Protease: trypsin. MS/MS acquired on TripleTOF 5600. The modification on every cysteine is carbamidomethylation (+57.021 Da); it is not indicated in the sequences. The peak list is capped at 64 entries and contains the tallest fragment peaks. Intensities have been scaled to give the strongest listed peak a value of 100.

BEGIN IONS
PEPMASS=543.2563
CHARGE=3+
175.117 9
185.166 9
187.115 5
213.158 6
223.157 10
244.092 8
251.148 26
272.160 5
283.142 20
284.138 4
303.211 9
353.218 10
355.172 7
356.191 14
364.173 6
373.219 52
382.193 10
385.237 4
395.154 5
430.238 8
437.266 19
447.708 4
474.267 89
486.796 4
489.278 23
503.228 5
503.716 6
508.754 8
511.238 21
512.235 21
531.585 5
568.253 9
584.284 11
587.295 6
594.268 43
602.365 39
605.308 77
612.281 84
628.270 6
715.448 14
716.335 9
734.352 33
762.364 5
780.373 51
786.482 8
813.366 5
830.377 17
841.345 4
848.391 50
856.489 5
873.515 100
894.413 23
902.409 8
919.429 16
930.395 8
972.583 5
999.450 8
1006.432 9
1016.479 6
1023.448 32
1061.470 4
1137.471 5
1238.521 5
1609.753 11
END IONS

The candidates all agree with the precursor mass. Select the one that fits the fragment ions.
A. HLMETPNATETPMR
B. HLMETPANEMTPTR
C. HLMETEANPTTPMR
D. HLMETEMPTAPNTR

Candidate B. Matched ions (b and y): 12 for A, 21 for B, 10 for C and 7 for D.

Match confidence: confident, 99%
Ion assignments: y1 175.117, y3²⁺ 187.115, a2 223.157, internal NE 244.092, b2 251.148, internal PAN 283.142, b6²⁺ 355.172, y3-NH3 356.191, b3-H2O 364.173, y3 373.219, b3 382.193, b8²⁺ 447.708, y4 474.267, b9-H2O²⁺ 503.228, b9-NH3²⁺ 503.716, y9²⁺ 508.754, b4 511.238, b9²⁺ 512.235, a5 584.284, y5-H2O 587.295, b5-H2O 594.268, y5 605.308, b5 612.281, b11²⁺ 628.270, y6-H2O 716.335, y6 734.352, b7-H2O 762.364, b7 780.373, y7-H2O 830.377, y7 848.391, b8 894.413, y8-NH3 902.409, y8 919.429, y9-NH3 999.450, b9-NH3 1006.432, y9 1016.479, b9 1023.448, b10-NH3 1137.471, b11-NH3 1238.521